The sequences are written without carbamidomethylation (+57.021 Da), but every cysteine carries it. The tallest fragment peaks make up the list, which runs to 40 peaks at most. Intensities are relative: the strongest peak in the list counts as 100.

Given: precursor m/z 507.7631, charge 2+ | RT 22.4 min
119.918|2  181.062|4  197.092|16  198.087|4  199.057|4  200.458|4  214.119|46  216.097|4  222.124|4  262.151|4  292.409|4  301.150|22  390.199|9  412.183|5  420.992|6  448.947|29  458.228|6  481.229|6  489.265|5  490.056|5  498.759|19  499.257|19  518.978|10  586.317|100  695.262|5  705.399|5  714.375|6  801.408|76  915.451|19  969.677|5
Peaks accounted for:
390.199	y3 +NEK
489.265	y4 +V
586.317	y5 +P
714.375	y6 +Q
801.408	y7 +S
915.451	y8 +N
458.228	y8++
214.119	b2 +VN
301.150	b3 +S
197.092	b2-NH3
412.183	b4-NH3
498.759	prec-H2O++
198.087	SQ-H2O internal
216.097	SQ internal
499.257	prec-H2O++ isotope
Top candidate: VNSQPVNEK, probability 0.99
Mods: none
Formula: C42H71N13O16
Calculated monoisotopic mass: 1013.5142 Da
Source protein: Protein cordon-bleu (COBL, O75128)
Precursor neutral mass: 1013.512 Da

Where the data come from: The sample was taken from Homo sapiens. The protein sample was treated with trypsin for digestion. For these spectra the fragmentation method was HCD.